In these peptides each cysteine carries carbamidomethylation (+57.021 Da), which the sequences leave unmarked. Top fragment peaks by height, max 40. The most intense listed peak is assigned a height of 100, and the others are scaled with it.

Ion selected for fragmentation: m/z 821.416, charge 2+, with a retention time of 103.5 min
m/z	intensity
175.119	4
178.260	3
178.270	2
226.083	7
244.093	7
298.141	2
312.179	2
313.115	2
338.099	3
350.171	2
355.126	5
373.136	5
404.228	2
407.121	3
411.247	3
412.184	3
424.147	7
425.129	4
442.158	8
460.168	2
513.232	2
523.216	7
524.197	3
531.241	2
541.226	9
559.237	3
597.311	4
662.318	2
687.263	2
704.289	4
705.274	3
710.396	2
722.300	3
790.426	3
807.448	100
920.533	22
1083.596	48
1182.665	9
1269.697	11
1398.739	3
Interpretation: ENESVYIPLGEVHR
How sure: high
Competing matches: none
PTMs: none
Formula: C72H112N20O24
Calculated mass: 1640.8158 Da
Explained intensity: 86%
Backbone bonds with an ion: 11 of 13
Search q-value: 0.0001
Source protein: mannose-1-phosphate guanylyltransferase (noeJ, Q2K578)
Organism: Rhizobium etli
Precursor neutral mass: 1640.817 Da
Order taken from the database: E1-N2, G10-E11
Assignments:
m/z 175.119: y1+
m/z 312.179: y2+
m/z 411.247: y3+
m/z 597.311: y5+
m/z 710.396: y6+
m/z 807.448: y7+
m/z 404.228: y7++
m/z 920.533: y8+
m/z 1083.596: y9+
m/z 1182.665: y10+
m/z 1269.697: y11+
m/z 1398.739: y12+
m/z 244.093: b2+
m/z 373.136: b3+
m/z 460.168: b4+
m/z 559.237: b5+
m/z 722.300: b6+
m/z 790.426: y7-NH3+
m/z 226.083: b2-H2O+
m/z 355.126: b3-H2O+
m/z 442.158: b4-H2O+
m/z 541.226: b5-H2O+
m/z 704.289: b6-H2O+
m/z 705.274: b6-NH3+
m/z 531.241: a5+
m/z 350.171: int. SVY

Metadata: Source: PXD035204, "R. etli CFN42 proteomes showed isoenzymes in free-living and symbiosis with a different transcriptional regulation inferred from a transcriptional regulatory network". The sample is from Rhizobium etli CFN 42. Conditions of this sample: strain: CFN42; material: free-living cells; setting: free-living culture; time: 6 h growth; medium: minimal medium with ammonium chloride and succinate. Peptides were generated by digestion with trypsin. Instrument: LTQ (fragmentation by HCD).